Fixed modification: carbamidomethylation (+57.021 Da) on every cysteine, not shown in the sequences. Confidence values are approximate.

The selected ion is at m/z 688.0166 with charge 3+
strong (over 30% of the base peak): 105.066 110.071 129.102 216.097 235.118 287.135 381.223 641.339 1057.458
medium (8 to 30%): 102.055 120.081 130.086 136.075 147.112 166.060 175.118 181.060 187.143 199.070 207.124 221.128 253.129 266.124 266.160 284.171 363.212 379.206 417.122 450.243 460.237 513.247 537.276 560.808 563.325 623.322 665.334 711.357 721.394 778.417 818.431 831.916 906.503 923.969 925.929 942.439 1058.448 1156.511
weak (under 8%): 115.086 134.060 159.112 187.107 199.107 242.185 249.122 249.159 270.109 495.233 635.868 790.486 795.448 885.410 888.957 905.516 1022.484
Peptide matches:
- SQAIHQLKVN(deam)GEDPYPHK, 0.99
Modified residues: deamidation on N10; Chemical formula: C91H140N26O29; Calculated mass: 2061.0280 Da; Error: +0.0 ppm; Intensity explained: 76%; Cleavages seen: 14 of 17; Protein match: Lysine--tRNA ligase (KARS1, Q15046); Species: Homo sapiens; Precursor neutral mass: 2061.028 Da; Residues whose order the peaks leave open: S1-Q2, E12-D13, P14-Y15
Marked peaks: 102.055 immonium E; 110.071 immonium H; 129.102 y1-18; 130.086 y1-17; 136.075 immonium Y; 147.112 y1; 199.070 b2-17; 207.124 int. PH-28; 216.097 b2; 235.118 int. PH; 242.185 int. LK; 266.124 int. HQ; 266.160 y2-18; 270.109 b3-17; 284.171 y2; 287.135 b3; 363.212 y3-18; 379.206 int. IHQ; 381.223 y3; 417.122 int. N(deam)GED; 450.243 int. QAIH; 495.233 int. PYPH; 537.276 b5; 560.808 b10(2+); 641.339 y5; 665.334 b6; 711.357 b13(2+); 778.417 b7; 831.916 y14(2+); 885.410 y7; 906.503 b8; 923.969 y16(2+); 942.439 y8; 1057.458 y9; 1156.511 y10

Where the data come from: Species of origin: Homo sapiens. Recorded for this sample: material: ejaculated spermatozoa. Digestion enzyme: trypsin. Peptides were fragmented with HCD.